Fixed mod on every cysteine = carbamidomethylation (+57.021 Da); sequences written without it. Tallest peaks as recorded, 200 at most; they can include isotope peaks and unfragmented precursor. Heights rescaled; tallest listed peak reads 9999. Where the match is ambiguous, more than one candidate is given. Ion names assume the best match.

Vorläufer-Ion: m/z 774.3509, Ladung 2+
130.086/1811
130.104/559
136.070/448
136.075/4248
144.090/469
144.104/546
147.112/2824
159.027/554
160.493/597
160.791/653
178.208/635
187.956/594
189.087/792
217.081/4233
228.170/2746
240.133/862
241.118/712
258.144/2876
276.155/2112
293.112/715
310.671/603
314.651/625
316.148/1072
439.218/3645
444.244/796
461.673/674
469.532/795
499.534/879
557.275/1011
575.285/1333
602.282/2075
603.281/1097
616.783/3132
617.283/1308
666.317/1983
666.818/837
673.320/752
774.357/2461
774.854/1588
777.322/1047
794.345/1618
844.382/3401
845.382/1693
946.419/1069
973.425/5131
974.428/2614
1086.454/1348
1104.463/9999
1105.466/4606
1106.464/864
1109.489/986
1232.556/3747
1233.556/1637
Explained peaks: y1 +K = 147.11, y2 +E = 276.16, y3 +Y = 439.22, y4 +Y = 602.28, y5 +A = 673.32, y7 +GN = 844.38, y8 +E = 973.43, y9 +M = 1104.46, y10 +K = 1232.56, y10^2 = 616.78, y11^2 +V = 666.32, b2 +TD = 217.08, b3 +V = 316.15, b4 +K = 444.24, b5 +M = 575.29, b10 = 1109.49, y1-NH3 = 130.09, y2-H2O = 258.14, y9-H2O = 1086.45, b5-H2O = 557.28, a2 = 189.09, p^2 = 774.36, int(VK) = 228.17, int(YE) = 293.11, imm. Y = 136.08, y4 M+1 = 603.28, y10^2 M+1 = 617.28, y11^2 M+1 = 666.82, p^2 M+1 = 774.85, y7 M+1 = 845.38, y8 M+1 = 974.43, y9 M+1 = 1105.47, y9 M+2 = 1106.46, y10 M+1 = 1233.56
Potential peptides:
#1 TDVKMEGNAYYEK [firm, 99%]
Modifications: none | Theoretical neutral mass: 1546.6974 Da | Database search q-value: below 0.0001 | Protein match: Cytochrome c, class I (Fjoh_1634, A5FJF1) | Species: Flavobacterium johnsoniae

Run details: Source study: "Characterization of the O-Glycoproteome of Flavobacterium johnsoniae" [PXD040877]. The sample derives from Flavobacterium johnsoniae UW101. Experimental condition: strain: UW101; extract: SDS-PAGE gel bands, trypsin digest. For digestion, trypsin was used. Tandem mass spectra were obtained on Orbitrap Fusion Lumos.